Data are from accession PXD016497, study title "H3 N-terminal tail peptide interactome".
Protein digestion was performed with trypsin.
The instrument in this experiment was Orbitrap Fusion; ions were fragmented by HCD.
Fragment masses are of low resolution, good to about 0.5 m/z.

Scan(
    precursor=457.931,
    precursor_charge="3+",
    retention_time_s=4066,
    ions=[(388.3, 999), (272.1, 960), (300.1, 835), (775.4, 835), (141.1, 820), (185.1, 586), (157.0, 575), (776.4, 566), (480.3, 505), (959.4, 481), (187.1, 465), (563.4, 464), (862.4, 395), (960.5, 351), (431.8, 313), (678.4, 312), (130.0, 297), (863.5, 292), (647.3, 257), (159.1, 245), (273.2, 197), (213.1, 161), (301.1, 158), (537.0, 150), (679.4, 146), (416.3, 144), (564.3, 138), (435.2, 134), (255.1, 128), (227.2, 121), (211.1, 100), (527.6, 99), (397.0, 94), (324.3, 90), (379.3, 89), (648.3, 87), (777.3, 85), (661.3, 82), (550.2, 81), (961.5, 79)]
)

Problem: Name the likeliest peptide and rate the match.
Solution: LWIPSPDFIRK 99%

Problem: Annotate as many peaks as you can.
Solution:
- y3 +IRK, 416.3
- y4 +F, 563.4
- y5 +D, 678.4
- y6 +P, 775.4
- y6^2, 388.3
- y7 +S, 862.4
- y7^2, 431.8
- y8 +P, 959.4
- y8^2, 480.3
- y9^2 +I, 537.0
- b2 +LW, 300.1
- y1-NH3, 130.0
- y5-NH3, 661.3
- y6-H2O^2, 379.3
- a2, 272.1
- imm(W), 159.1
- y4 13C, 564.3
- y5 13C, 679.4
- y8 13C, 960.5

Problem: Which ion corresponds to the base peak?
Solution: It is y6^2 at m/z 388.3: the last 6 residues (PDFIRK), charge 2+.

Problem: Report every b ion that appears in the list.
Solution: b2.